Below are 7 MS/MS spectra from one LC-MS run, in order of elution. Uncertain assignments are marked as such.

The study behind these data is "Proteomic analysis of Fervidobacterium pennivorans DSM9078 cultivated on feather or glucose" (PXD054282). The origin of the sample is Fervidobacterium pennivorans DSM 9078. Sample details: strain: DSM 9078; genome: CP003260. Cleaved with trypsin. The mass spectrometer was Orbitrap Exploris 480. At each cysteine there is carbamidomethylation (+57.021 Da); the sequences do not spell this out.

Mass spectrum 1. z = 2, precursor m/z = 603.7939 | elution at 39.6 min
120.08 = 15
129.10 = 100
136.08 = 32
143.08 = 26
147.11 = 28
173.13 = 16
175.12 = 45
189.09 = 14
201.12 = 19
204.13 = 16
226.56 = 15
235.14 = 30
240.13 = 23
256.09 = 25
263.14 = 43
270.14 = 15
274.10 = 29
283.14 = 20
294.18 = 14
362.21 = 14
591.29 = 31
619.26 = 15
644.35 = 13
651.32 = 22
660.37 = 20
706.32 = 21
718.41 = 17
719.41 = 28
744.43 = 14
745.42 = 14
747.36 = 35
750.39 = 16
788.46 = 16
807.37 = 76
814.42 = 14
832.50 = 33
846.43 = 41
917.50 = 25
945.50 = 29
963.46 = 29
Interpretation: AATGVTDGDMLR
Confidence: 99%
Bond coverage: 6 of 11
Species: Fervidobacterium pennivorans
Annotation:
120.08 = 15 ?
129.10 = 100 ?
136.08 = 32 ?
143.08 = 26 b2
147.11 = 28 ?
173.13 = 16 ?
175.12 = 45 y1
189.09 = 14 ?
201.12 = 19 ?
204.13 = 16 ?
226.56 = 15 ?
235.14 = 30 ?
240.13 = 23 ?
256.09 = 25 int. TDG-H2O
263.14 = 43 ?
270.14 = 15 ?
274.10 = 29 int. TDG
283.14 = 20 b4-H2O
294.18 = 14 ?
362.21 = 14 ?
591.29 = 31 y5
619.26 = 15 ?
644.35 = 13 ?
651.32 = 22 ?
660.37 = 20 ?
706.32 = 21 y6
718.41 = 17 ?
719.41 = 28 ?
744.43 = 14 ?
745.42 = 14 ?
747.36 = 35 ?
750.39 = 16 ?
788.46 = 16 ?
807.37 = 76 y7
814.42 = 14 ?
832.50 = 33 ?
846.43 = 41 ?
917.50 = 25 ?
945.50 = 29 ?
963.46 = 29 y9

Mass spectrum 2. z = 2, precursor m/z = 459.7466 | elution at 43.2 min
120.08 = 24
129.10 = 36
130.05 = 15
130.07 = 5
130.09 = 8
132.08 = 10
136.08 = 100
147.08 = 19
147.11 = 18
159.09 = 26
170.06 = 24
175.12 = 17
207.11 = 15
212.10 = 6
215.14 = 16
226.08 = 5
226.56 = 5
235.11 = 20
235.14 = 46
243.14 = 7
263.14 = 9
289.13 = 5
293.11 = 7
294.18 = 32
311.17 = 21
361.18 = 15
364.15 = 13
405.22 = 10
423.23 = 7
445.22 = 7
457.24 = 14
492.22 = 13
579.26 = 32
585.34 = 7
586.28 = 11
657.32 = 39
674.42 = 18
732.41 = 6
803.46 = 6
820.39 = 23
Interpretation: WFKPNVQ
Confidence: 85%
Bond coverage: 4 of 6
Species: Fervidobacterium pennivorans
Annotation:
120.08 = 24 imm(F)
129.10 = 36 ?
130.05 = 15 y1-NH3
130.07 = 5 ?
130.09 = 8 ?
132.08 = 10 ?
136.08 = 100 ?
147.08 = 19 y1
147.11 = 18 ?
159.09 = 26 imm(W)
170.06 = 24 ?
175.12 = 17 ?
207.11 = 15 ?
212.10 = 6 ?
215.14 = 16 ?
226.08 = 5 ?
226.56 = 5 ?
235.11 = 20 ?
235.14 = 46 ?
243.14 = 7 ?
263.14 = 9 ?
289.13 = 5 ?
293.11 = 7 ?
294.18 = 32 ?
311.17 = 21 ?
361.18 = 15 ?
364.15 = 13 ?
405.22 = 10 ?
423.23 = 7 ?
445.22 = 7 b3-NH3
457.24 = 14 y4
492.22 = 13 ?
579.26 = 32 ?
585.34 = 7 y5
586.28 = 11 ?
657.32 = 39 ?
674.42 = 18 ?
732.41 = 6 y6
803.46 = 6 ?
820.39 = 23 ?

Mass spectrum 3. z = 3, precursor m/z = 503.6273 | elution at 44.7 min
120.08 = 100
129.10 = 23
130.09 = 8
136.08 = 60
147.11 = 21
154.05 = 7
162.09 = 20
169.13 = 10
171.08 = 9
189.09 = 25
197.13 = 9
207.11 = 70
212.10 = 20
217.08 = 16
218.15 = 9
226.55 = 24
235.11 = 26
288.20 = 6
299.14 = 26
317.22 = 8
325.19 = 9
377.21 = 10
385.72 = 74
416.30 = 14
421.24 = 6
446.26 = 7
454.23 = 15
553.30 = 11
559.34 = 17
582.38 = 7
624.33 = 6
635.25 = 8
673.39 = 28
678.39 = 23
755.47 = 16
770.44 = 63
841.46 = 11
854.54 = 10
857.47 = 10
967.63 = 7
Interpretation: SEEPVLVGKNPVIK
Confidence: 90%
Bond coverage: 6 of 13
Species: Fervidobacterium pennivorans
Annotation:
120.08 = 100 ?
129.10 = 23 y1-H2O
130.09 = 8 y1-NH3
136.08 = 60 ?
147.11 = 21 y1
154.05 = 7 ?
162.09 = 20 ?
169.13 = 10 ?
171.08 = 9 ?
189.09 = 25 a2
197.13 = 9 ?
207.11 = 70 ?
212.10 = 20 ?
217.08 = 16 b2
218.15 = 9 ?
226.55 = 24 ?
235.11 = 26 ?
288.20 = 6 ?
299.14 = 26 ?
317.22 = 8 ?
325.19 = 9 ?
377.21 = 10 ?
385.72 = 74 ?
416.30 = 14 ?
421.24 = 6 ?
446.26 = 7 ?
454.23 = 15 ?
553.30 = 11 ?
559.34 = 17 ?
582.38 = 7 y11^2+
624.33 = 6 ?
635.25 = 8 ?
673.39 = 28 ?
678.39 = 23 ?
755.47 = 16 y7
770.44 = 63 ?
841.46 = 11 ?
854.54 = 10 y8
857.47 = 10 ?
967.63 = 7 y9

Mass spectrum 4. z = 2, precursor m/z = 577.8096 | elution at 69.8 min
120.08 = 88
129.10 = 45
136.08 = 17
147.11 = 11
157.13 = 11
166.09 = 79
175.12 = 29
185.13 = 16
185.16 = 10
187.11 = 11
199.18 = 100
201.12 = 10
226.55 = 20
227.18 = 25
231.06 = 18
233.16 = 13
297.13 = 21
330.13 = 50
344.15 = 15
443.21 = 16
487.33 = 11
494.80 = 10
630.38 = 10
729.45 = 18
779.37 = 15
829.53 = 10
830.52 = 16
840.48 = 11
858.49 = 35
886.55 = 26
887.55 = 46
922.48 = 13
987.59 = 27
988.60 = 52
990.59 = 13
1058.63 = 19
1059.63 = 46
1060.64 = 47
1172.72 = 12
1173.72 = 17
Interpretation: KTVITSVEMF
Confidence: 85%
Bond coverage: 4 of 9
Species: Fervidobacterium pennivorans
Annotation:
120.08 = 88 imm(F)
129.10 = 45 ?
136.08 = 17 ?
147.11 = 11 ?
157.13 = 11 ?
166.09 = 79 y1
175.12 = 29 ?
185.13 = 16 ?
185.16 = 10 ?
187.11 = 11 ?
199.18 = 100 ?
201.12 = 10 ?
226.55 = 20 ?
227.18 = 25 ?
231.06 = 18 ?
233.16 = 13 ?
297.13 = 21 y2
330.13 = 50 ?
344.15 = 15 ?
443.21 = 16 ?
487.33 = 11 ?
494.80 = 10 ?
630.38 = 10 b6
729.45 = 18 b7
779.37 = 15 ?
829.53 = 10 ?
830.52 = 16 ?
840.48 = 11 b8-H2O
858.49 = 35 b8
886.55 = 26 ?
887.55 = 46 ?
922.48 = 13 ?
987.59 = 27 ?
988.60 = 52 ?
990.59 = 13 ?
1058.63 = 19 ?
1059.63 = 46 ?
1060.64 = 47 ?
1172.72 = 12 ?
1173.72 = 17 ?

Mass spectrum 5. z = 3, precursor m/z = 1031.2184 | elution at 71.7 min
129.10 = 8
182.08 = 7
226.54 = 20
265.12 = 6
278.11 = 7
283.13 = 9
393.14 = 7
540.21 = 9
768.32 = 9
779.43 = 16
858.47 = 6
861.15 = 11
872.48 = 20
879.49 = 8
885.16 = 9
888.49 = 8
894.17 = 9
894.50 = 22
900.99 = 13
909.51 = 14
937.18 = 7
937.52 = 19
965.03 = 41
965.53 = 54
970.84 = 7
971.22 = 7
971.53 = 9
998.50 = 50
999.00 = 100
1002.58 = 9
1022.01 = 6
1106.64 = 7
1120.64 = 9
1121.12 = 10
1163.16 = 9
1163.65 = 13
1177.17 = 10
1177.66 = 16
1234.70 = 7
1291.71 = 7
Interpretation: GVPRPRPPYPAQAGLWGKPTLINNVETY
Confidence: 90%
Bond coverage: 8 of 27
Species: Fervidobacterium pennivorans
Annotation:
129.10 = 8 a2
182.08 = 7 y1
226.54 = 20 ?
265.12 = 6 y2-H2O
278.11 = 7 ?
283.13 = 9 y2
393.14 = 7 ?
540.21 = 9 ?
768.32 = 9 ?
779.43 = 16 b15^2+
858.47 = 6 ?
861.15 = 11 ?
872.48 = 20 b16^2+
879.49 = 8 ?
885.16 = 9 ?
888.49 = 8 ?
894.17 = 9 ?
894.50 = 22 ?
900.99 = 13 b17^2+
909.51 = 14 ?
937.18 = 7 ?
937.52 = 19 ?
965.03 = 41 b18^2+
965.53 = 54 b18^2+ iso1
970.84 = 7 ?
971.22 = 7 ?
971.53 = 9 ?
998.50 = 50 ?
999.00 = 100 ?
1002.58 = 9 b9-H2O
1022.01 = 6 ?
1106.64 = 7 ?
1120.64 = 9 b21^2+
1121.12 = 10 ?
1163.16 = 9 ?
1163.65 = 13 ?
1177.17 = 10 b22^2+
1177.66 = 16 b22^2+ iso1
1234.70 = 7 ?
1291.71 = 7 y11

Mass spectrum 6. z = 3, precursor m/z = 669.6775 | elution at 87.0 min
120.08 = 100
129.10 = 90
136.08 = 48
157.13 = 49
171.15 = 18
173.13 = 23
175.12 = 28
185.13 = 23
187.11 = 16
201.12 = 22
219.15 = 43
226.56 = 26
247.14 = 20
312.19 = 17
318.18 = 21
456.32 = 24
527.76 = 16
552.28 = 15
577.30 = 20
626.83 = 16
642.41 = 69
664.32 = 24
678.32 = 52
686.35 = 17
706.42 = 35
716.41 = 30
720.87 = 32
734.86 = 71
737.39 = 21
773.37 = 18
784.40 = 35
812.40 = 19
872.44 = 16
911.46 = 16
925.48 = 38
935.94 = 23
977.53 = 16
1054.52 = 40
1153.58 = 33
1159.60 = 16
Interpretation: DDKVQFVGFVVSPIEDGR
Confidence: 60%
Annotation:
120.08 = 100 imm(F)
129.10 = 90 ?
136.08 = 48 ?
157.13 = 49 ?
171.15 = 18 ?
173.13 = 23 ?
175.12 = 28 y1
185.13 = 23 ?
187.11 = 16 ?
201.12 = 22 ?
219.15 = 43 ?
226.56 = 26 ?
247.14 = 20 ?
312.19 = 17 ?
318.18 = 21 ?
456.32 = 24 ?
527.76 = 16 ?
552.28 = 15 ?
577.30 = 20 ?
626.83 = 16 ?
642.41 = 69 ?
664.32 = 24 ?
678.32 = 52 ?
686.35 = 17 y6
706.42 = 35 ?
716.41 = 30 ?
720.87 = 32 ?
734.86 = 71 ?
737.39 = 21 ?
773.37 = 18 y7
784.40 = 35 ?
812.40 = 19 ?
872.44 = 16 y8
911.46 = 16 ?
925.48 = 38 ?
935.94 = 23 ?
977.53 = 16 ?
1054.52 = 40 ?
1153.58 = 33 ?
1159.60 = 16 ?

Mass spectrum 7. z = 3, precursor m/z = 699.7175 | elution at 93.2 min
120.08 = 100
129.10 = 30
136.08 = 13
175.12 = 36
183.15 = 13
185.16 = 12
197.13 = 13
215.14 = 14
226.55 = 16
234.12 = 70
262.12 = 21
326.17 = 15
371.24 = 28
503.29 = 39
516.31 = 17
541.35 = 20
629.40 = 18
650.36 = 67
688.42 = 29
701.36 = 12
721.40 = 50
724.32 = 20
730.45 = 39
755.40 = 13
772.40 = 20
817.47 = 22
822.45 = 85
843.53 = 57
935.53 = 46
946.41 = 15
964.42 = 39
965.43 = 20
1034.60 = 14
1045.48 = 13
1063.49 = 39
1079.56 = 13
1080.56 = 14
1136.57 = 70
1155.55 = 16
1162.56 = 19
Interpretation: KYYFVAPDNGVLTLVLER
Confidence: 90%
Bond coverage: 7 of 17
Species: Fervidobacterium pennivorans
Annotation:
120.08 = 100 imm(F)
129.10 = 30 ?
136.08 = 13 imm(Y)
175.12 = 36 y1
183.15 = 13 ?
185.16 = 12 ?
197.13 = 13 ?
215.14 = 14 ?
226.55 = 16 ?
234.12 = 70 ?
262.12 = 21 ?
326.17 = 15 ?
371.24 = 28 ?
503.29 = 39 ?
516.31 = 17 y4
541.35 = 20 ?
629.40 = 18 y5
650.36 = 67 ?
688.42 = 29 ?
701.36 = 12 ?
721.40 = 50 ?
724.32 = 20 ?
730.45 = 39 y6
755.40 = 13 ?
772.40 = 20 b6
817.47 = 22 ?
822.45 = 85 ?
843.53 = 57 y7
935.53 = 46 ?
946.41 = 15 ?
964.42 = 39 ?
965.43 = 20 ?
1034.60 = 14 ?
1045.48 = 13 ?
1063.49 = 39 ?
1079.56 = 13 ?
1080.56 = 14 ?
1136.57 = 70 ?
1155.55 = 16 b10
1162.56 = 19 ?